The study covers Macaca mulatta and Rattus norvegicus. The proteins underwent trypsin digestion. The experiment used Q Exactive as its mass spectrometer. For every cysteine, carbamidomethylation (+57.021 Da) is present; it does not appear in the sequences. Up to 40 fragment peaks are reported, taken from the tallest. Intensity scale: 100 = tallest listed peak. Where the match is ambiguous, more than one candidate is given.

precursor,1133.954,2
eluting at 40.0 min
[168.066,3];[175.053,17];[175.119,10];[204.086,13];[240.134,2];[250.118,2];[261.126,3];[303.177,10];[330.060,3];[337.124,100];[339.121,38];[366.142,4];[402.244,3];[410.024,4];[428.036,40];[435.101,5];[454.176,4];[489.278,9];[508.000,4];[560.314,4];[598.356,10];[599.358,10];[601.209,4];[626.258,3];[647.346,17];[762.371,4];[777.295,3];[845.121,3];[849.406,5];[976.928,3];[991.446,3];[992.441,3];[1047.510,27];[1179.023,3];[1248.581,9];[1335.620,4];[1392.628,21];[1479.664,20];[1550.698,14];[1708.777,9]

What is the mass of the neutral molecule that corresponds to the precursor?
The neutral mass is 2265.893 Da, from (m/z − 1.00728) × 2.

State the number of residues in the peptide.
Length: 22 residues.

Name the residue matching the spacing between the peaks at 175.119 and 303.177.
With a residue mass of 128.059, glutamine (Q) matches the gap of 128.058.

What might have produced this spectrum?
M[+15.9949]S[+79.9663]PM[+15.9949]GTASGSNSPTSDSASVQR, near certain

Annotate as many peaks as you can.
* 175.119 = y1
* 303.177 = y2
* 402.244 = y3
* 489.278 = y4
* 560.314 = y5
* 647.346 = y6
* 762.371 = y7
* 777.295 = b8-H3PO4
* 849.406 = y8
* 976.928 = y20^2
* 1047.510 = y10
* 1248.581 = y12
* 1335.620 = y13
* 1392.628 = y14
* 1479.664 = y15
* 1550.698 = y16
* 1708.777 = y18

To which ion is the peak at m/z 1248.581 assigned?
m/z 1248.581 is assigned as y12, that is, the last 12 residues (NSPTSDSASVQR), charge 1+.

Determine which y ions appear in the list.
y1, y2, y3, y4, y5, y6, y7, y8, y10, y12, y13, y14, y15, y16, y18 and y20.

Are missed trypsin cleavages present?
No missed sites.